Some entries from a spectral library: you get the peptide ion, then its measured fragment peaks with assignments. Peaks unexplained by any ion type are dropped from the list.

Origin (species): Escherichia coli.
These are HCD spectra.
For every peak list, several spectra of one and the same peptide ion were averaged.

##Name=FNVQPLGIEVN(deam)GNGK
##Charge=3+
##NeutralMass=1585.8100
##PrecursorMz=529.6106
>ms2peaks
120.081, 67 = imm(F)
129.102, 47 = y1-H2O
147.113, 21 = y1
262.118, 61 = b2
361.186, 28 = b3
375.199, 33 = y4
472.216, 13 = b4-NH3
473.200, 14 = y5-NH3
489.246, 24 = b4
490.225, 100 = y5
589.294, 45 = y6
718.337, 26 = y7
END
Chance of being right: 90%
Alternative assignments: FNVQPLGIEVNGN(deam)GK [5%]